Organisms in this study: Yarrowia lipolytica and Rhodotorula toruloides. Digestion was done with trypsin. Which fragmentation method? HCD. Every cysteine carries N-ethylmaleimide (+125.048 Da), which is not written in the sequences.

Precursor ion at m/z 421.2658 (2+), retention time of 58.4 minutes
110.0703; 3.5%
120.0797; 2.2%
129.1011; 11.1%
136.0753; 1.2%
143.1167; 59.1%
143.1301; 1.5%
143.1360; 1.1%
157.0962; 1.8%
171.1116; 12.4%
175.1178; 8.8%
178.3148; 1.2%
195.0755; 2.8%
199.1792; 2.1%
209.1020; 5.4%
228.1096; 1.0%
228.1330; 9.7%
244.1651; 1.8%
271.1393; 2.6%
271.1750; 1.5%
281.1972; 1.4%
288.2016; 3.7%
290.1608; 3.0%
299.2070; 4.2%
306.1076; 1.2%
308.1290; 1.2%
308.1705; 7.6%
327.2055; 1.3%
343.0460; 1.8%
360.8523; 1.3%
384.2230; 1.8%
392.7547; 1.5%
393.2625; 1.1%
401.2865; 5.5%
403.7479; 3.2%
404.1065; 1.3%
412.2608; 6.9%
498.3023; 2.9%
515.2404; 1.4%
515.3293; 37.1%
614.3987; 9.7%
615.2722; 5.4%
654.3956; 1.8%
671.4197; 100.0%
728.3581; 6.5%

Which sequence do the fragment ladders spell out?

The precursor at m/z 421.2658, charge 2+, has a neutral mass of 840.517 Da.

y series (read from the C-terminus; start 19.018, water plus a proton):
y1 175.1178: +156.1000 = R
y2 288.2016: +113.0838 = L/I
y3 401.2865: +113.0849 = L/I
y4 515.3293: +114.0428 = N
y5 614.3987: +99.0694 = V
y6 671.4197: +57.0210 = G
Beyond the last y ion, up to the whole peptide (MH+): 170.10 = a mass that would fit A + V, or G + L/I

b series, N-terminal end first, starting from the mass of a proton (1.007):
b2 171.1116: +170.1043 = a mass that would fit A + V, or G + L/I
b3 228.1330: +57.0214 = G
b4 327.2055: +99.0725 = V

Together the steps give [gap 170.1043]GVNLLR, with each open stretch written as its mass. Any L could be I.

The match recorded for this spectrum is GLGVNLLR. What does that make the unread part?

The gap of 170.1043 is GL, calculated 170.106.
Whole peptide: calculated 840.518 Da, measured 840.517.

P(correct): 99%
Matched peaks:
671.42 y6
143.12 a2
515.33 y4
171.11 b2
129.10 int GV-CO
228.13 b3
614.40 y5
175.12 y1
412.26 parent-H2O++
401.29 y3
299.21 a4
288.20 y2
498.30 y4-NH3
271.14 int GVN
157.10 int GV
384.22 int LGVN
654.40 y6-NH3
271.18 y2-NH3
392.75 y7++
327.21 b4